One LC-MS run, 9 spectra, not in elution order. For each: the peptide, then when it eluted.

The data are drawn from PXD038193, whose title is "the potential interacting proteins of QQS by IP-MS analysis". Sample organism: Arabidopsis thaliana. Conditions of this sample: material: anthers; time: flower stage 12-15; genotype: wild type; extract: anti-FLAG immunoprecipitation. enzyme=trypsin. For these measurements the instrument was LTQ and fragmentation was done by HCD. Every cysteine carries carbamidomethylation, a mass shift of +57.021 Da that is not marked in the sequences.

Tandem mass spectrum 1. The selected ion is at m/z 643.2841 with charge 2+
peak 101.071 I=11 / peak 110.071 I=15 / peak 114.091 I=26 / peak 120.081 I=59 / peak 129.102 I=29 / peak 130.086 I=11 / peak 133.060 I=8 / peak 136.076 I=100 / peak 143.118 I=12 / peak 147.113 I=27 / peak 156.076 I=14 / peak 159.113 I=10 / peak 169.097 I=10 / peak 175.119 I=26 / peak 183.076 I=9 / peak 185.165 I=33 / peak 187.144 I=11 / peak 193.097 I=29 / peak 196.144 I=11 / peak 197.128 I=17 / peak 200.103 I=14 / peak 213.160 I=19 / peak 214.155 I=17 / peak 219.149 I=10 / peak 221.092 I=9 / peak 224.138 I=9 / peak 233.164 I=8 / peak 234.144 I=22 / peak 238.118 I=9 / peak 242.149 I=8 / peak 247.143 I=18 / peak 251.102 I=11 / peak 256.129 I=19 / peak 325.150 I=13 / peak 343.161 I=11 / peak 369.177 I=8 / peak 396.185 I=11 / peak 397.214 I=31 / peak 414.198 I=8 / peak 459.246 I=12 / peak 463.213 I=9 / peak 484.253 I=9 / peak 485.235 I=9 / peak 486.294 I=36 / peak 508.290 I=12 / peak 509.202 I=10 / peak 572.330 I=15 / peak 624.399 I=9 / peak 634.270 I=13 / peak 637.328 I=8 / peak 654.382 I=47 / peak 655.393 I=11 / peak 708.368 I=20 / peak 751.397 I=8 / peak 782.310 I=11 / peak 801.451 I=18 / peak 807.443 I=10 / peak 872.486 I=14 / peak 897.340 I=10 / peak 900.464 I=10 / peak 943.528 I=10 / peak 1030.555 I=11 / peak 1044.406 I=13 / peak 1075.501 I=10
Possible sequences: {"QLFDSWCSDK": 0.90}
Fragment ions:
101.071 a1
120.081 F immonium
129.102 y1-H2O
130.086 y1-NH3
147.113 y1
214.155 a2
224.138 b2-H2O
242.149 b2
509.202 y4
634.270 precursor-H2O++
782.310 y6
897.340 y7
1044.406 y8
Retention time: 33.2 min

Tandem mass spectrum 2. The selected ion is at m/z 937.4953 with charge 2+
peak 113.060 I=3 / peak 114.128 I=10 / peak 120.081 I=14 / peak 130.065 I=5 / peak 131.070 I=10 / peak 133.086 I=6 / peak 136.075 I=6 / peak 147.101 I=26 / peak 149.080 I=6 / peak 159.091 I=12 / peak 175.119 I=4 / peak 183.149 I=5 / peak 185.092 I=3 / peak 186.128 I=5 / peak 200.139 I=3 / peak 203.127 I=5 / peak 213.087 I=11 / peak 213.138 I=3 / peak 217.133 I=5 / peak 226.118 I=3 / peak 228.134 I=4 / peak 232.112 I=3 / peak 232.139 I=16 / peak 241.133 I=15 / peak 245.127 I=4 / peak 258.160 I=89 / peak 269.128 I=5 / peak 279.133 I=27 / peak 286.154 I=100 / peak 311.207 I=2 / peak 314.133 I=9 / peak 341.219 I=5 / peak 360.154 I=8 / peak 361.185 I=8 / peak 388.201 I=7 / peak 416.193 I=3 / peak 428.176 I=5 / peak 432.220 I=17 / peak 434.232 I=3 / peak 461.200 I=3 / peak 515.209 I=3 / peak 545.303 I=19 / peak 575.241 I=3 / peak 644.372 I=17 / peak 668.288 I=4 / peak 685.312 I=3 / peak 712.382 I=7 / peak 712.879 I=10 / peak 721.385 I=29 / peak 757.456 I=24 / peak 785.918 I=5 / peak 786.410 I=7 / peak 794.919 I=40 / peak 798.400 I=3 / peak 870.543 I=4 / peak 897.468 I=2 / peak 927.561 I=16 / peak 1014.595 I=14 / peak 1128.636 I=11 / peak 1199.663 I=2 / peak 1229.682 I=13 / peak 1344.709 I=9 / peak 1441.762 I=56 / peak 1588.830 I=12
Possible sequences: {"WVFPDTNSGIIVLAEGR": 0.99}
Fragment ions:
120.081 F immonium
159.091 W immonium
175.119 y1
185.092 int. PD-CO
213.087 int. PD
217.133 int. FP-CO
232.139 y2
245.127 int. FP
258.160 a2
286.154 b2
314.133 int. PDT
360.154 int. FPD
361.185 y3
428.176 int. PDTN
432.220 y4
461.200 int. FPDT
515.209 int. PDTNS
545.303 y5
644.372 y6
712.382 y14-H2O++
712.879 y14-NH3++
721.385 y14++
757.456 y7
785.918 y15-H2O++
786.410 y15-NH3++
794.919 y15++
870.543 y8
927.561 y9
1014.595 y10
1128.636 y11
1229.682 y12
1344.709 y13
1441.762 y14
1588.830 y15
Retention time: 53.1 min

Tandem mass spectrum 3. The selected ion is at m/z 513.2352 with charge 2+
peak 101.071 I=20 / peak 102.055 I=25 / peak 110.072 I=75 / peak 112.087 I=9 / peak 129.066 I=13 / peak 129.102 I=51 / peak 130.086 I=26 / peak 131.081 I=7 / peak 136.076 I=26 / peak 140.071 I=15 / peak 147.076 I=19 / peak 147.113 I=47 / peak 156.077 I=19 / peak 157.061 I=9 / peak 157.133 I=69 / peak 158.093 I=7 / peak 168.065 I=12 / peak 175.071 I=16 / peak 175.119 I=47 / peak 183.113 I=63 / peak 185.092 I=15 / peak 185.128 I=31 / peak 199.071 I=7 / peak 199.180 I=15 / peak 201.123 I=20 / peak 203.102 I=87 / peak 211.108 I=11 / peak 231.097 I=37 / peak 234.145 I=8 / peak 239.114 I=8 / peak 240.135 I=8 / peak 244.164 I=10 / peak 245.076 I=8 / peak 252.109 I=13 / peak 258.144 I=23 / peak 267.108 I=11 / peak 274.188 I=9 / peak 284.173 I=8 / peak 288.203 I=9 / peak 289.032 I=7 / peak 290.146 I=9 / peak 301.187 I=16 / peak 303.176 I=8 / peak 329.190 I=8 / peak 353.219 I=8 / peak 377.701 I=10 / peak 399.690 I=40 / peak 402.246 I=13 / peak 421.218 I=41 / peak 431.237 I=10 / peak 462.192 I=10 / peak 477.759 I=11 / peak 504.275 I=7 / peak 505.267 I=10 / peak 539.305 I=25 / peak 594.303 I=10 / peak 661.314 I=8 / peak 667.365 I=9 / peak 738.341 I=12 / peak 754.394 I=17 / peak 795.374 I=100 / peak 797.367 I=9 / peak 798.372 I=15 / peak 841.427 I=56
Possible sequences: {"TEGGSYQQR": 0.99}
Fragment ions:
101.071 Q immonium
102.055 E immonium
112.087 R-NH3 immonium
136.076 Y immonium
158.093 y1-NH3
175.119 y1
203.102 a2
231.097 b2
303.176 y2
431.237 y3
594.303 y4
738.341 y6
795.374 y7
Retention time: 6.7 min

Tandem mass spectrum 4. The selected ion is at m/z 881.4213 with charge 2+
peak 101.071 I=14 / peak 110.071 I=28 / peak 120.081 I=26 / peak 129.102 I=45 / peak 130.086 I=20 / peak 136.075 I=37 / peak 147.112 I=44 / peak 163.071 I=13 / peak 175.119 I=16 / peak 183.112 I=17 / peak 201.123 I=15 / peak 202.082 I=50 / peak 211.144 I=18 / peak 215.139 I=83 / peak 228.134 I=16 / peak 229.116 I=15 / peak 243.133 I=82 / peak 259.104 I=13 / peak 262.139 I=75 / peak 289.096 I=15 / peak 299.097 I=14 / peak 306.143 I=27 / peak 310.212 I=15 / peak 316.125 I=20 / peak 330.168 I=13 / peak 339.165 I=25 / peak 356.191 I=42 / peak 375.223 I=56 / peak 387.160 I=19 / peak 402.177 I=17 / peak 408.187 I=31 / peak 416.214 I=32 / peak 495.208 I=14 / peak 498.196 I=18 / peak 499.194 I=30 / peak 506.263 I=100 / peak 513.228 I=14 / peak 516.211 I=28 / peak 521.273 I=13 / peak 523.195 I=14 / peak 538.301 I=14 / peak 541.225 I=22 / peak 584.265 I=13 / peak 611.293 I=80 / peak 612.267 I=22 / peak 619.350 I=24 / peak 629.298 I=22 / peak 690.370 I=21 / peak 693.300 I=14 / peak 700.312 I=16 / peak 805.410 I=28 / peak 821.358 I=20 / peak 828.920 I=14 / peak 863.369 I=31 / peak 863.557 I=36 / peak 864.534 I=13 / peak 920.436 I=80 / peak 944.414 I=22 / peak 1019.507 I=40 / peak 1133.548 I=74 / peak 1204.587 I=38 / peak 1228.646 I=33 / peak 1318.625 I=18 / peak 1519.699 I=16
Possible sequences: {"IESNNANVDDAIMLDK": 0.99}
Fragment ions:
129.102 y1-H2O
130.086 y1-NH3
147.112 y1
201.123 int. LD-CO
202.082 int. SN
215.139 a2
229.116 int. LD
243.133 b2
262.139 y2
316.125 int. SNN
330.168 b3
375.223 y3
387.160 int. SNNA
506.263 y4
541.225 b5-NH3
612.267 b6-NH3
619.350 y5
805.410 y7
920.436 y8
1019.507 y9
1133.548 y10
1204.587 y11
1318.625 y12
1519.699 y14
Retention time: 32.1 min

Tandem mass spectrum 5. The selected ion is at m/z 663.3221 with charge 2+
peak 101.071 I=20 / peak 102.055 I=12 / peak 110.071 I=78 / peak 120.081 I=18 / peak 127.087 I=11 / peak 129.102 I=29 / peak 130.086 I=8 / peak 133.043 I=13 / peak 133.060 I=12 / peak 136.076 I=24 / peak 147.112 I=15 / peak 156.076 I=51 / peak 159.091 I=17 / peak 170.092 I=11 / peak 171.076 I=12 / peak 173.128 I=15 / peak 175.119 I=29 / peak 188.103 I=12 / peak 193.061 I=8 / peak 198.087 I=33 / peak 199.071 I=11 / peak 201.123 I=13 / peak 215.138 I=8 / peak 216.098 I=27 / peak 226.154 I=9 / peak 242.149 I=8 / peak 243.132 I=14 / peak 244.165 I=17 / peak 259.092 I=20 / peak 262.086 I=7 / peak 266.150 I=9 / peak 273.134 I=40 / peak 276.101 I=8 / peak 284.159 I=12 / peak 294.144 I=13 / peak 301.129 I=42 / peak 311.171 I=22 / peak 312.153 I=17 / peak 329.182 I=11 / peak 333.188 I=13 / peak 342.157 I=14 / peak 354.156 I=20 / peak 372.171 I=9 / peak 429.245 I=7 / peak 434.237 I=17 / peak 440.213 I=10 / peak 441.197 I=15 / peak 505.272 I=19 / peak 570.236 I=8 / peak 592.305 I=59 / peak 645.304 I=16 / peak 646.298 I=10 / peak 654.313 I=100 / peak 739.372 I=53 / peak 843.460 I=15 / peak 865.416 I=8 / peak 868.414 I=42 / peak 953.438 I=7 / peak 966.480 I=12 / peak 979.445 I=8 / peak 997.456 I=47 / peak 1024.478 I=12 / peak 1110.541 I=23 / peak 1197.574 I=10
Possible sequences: {"QSIEEFSATGTR": 0.99}
Fragment ions:
101.071 a1
102.055 E immonium
120.081 F immonium
173.128 int. SI-CO
175.119 y1
188.103 a2
198.087 b2-H2O
199.071 b2-NH3
201.123 int. SI
215.138 int. IE-CO
216.098 b2
243.132 int. IE
259.092 int. EE
311.171 b3-H2O
312.153 b3-NH3
329.182 b3
333.188 y3
434.237 y4
440.213 b4-H2O
441.197 b4-NH3
505.272 y5
570.236 b5-NH3
592.305 y6
654.313 precursor-H2O++
739.372 y7
868.414 y8
979.445 y9-H2O
997.456 y9
1110.541 y10
1197.574 y11
Retention time: 21.1 min

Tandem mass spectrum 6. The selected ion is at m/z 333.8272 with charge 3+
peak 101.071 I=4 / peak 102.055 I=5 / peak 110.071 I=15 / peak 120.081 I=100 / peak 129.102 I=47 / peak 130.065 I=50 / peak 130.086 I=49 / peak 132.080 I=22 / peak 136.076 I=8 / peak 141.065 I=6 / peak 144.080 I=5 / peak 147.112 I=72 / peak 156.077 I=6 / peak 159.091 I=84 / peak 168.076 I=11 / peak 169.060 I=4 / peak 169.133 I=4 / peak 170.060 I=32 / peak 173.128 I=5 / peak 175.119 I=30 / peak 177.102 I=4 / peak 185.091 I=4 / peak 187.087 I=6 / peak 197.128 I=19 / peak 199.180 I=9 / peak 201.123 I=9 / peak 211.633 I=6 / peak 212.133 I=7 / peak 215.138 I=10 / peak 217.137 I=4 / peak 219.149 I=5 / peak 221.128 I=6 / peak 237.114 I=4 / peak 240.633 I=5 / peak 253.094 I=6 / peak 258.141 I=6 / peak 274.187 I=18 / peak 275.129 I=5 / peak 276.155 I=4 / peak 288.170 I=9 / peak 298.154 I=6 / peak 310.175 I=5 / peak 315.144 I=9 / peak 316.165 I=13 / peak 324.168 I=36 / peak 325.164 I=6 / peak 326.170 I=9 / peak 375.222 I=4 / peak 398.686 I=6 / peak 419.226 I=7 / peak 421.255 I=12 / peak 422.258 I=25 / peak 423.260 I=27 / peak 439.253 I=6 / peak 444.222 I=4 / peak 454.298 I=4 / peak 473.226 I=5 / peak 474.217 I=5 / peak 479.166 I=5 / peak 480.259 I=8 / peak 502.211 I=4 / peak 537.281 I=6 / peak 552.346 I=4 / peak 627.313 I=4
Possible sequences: {"WWDHVEK": 0.99}
Fragment ions:
102.055 E immonium
110.071 H immonium
129.102 y1-H2O
130.086 y1-NH3
147.112 y1
159.091 W immonium
258.141 y2-H2O
276.155 y2
375.222 y3
398.686 y6-NH3++
627.313 y5
Retention time: 18.3 min

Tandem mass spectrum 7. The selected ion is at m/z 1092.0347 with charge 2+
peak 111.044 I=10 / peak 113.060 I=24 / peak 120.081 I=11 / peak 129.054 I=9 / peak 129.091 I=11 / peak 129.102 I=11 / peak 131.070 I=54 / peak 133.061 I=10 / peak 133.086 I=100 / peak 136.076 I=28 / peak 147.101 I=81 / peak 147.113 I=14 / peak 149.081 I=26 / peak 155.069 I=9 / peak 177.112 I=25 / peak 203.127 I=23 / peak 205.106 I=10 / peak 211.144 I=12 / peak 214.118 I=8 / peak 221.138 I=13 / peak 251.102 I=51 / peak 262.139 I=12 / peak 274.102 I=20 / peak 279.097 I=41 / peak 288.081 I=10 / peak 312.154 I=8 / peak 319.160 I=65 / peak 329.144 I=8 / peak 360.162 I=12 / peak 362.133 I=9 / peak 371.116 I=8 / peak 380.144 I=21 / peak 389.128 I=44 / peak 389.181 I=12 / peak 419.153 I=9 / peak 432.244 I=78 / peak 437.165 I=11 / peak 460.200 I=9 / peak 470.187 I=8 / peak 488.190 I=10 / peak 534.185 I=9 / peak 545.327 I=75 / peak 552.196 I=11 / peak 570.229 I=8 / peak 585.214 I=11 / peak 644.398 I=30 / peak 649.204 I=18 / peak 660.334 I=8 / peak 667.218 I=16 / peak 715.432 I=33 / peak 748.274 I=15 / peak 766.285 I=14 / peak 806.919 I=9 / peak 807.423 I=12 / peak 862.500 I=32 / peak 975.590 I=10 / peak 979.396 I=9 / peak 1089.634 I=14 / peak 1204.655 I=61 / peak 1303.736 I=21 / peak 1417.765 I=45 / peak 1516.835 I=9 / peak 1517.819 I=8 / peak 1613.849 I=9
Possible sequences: {"DYTGDDVNVDNLFAVILGDK": 0.99}
Fragment ions:
120.081 F immonium
129.102 y1-H2O
136.076 Y immonium
147.113 y1
214.118 int. VN
251.102 a2
262.139 y2
274.102 int. TGD
279.097 b2
288.081 int. GDD
319.160 y3
329.144 int. DVN
362.133 b3-H2O
380.144 b3
389.128 int. TGDD
419.153 b4-H2O
432.244 y4
437.165 b4
534.185 b5-H2O
545.327 y5
552.196 b5
644.398 y6
649.204 b6-H2O
667.218 b6
715.432 y7
748.274 b7-H2O
766.285 b7
807.423 y15-H2O++
862.500 y8
975.590 y9
979.396 b9
1089.634 y10
1204.655 y11
1303.736 y12
1417.765 y13
1516.835 y14
1613.849 y15-H2O
Retention time: 56.1 min

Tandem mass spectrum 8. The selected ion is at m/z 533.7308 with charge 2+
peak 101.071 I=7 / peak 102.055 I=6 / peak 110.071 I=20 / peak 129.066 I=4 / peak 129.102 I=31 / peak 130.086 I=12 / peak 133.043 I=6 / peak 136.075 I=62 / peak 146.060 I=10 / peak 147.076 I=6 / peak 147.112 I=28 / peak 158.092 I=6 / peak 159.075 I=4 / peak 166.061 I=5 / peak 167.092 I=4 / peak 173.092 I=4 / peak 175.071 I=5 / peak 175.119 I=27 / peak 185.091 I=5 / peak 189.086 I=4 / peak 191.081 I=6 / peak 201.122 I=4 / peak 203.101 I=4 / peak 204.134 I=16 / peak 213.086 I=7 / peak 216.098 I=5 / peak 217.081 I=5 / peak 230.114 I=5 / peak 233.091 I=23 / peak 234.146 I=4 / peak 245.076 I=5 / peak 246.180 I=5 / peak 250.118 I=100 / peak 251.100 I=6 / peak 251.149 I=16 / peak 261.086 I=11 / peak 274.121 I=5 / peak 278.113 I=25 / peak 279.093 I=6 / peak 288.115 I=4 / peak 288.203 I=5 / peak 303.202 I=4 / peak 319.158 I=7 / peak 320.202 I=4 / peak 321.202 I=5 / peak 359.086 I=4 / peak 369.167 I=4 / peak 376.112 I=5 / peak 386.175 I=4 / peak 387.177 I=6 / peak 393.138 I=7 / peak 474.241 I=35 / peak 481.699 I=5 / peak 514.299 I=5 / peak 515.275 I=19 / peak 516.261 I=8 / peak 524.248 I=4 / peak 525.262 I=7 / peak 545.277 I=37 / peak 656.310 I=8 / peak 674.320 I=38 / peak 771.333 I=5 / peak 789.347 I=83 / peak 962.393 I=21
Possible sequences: {"NYDEAGNQR": 0.99}
Fragment ions:
101.071 Q immonium
102.055 E immonium
129.066 int. AG
136.075 Y immonium
158.092 y1-NH3
175.119 y1
217.081 int. DE-CO
245.076 int. DE
250.118 a2
261.086 b2-NH3
278.113 b2
376.112 b3-NH3
386.175 y7-H2O++
393.138 b3
474.241 y4
545.277 y5
656.310 y6-H2O
674.320 y6
771.333 y7-H2O
789.347 y7
Retention time: 7.5 min

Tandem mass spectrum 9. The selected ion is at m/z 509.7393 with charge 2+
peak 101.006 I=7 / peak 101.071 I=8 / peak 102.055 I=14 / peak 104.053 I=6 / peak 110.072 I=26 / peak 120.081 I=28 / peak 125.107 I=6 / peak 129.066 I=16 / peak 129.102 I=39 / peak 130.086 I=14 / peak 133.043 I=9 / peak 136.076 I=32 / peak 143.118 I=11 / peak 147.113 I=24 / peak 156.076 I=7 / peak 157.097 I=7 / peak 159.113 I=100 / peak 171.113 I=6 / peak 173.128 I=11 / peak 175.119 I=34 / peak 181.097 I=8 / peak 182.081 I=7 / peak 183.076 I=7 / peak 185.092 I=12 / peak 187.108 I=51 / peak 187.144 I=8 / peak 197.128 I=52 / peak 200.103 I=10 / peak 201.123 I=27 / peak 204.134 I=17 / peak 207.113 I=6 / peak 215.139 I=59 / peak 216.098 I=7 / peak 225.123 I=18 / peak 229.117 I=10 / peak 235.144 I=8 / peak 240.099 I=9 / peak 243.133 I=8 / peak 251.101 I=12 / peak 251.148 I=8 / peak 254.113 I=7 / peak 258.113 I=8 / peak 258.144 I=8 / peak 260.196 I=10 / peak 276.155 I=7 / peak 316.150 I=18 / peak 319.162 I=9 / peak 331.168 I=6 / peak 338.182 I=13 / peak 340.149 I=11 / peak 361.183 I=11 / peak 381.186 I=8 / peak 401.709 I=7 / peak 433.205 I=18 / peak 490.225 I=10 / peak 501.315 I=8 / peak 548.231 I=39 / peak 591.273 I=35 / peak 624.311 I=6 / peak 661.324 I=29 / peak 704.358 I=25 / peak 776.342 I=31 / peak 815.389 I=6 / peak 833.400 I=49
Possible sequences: {"EIDLDNDGK": 0.99}
Fragment ions:
102.055 a1
129.102 y1-H2O
130.086 y1-NH3
147.113 y1
187.108 y2-NH3
204.134 y2
215.139 a2
225.123 b2-H2O
243.133 b2
319.162 y3
340.149 b3-H2O
433.205 y4
548.231 y5
776.342 y7
Retention time: 12.7 min